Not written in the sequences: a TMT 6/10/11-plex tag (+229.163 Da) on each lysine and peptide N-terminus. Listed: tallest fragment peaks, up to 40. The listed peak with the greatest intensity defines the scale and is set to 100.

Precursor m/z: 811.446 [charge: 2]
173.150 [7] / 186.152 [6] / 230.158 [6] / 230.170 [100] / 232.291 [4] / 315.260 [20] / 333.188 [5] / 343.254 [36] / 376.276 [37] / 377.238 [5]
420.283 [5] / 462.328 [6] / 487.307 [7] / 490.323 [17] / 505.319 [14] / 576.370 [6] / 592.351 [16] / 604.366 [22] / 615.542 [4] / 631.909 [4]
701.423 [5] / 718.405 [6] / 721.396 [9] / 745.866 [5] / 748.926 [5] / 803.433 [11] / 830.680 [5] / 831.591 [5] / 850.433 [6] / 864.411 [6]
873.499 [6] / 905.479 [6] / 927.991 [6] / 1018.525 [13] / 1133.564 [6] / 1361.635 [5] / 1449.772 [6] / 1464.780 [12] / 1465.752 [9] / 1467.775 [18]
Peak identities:
m/z 376.276: y1 +K
m/z 505.319: y2 +E
m/z 592.351: y3 +S
m/z 721.396: y4 +E
m/z 850.433: y5 +E
m/z 1018.525: y7 +PA
m/z 343.254: b1 +L
m/z 490.323: b2 +F
m/z 604.366: b3 +N
m/z 701.423: b4 +P
m/z 487.307: y2-H2O
m/z 315.260: a1
m/z 462.328: a2
m/z 576.370: a3
m/z 230.170: cleaved tag
Call: LFNPAEESEK
Confidence: 99%
Elemental formula: C67[13C]8H118N14[15N]2O23
Matched intensity: 66%
Precursor neutral mass: 1620.877 Da
Residues whose order the peaks leave open: none

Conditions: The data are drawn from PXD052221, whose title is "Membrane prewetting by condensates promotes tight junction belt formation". Origin (species): Canis lupus familiaris. The protease here was trypsin. Data acquired on Orbitrap Fusion Lumos.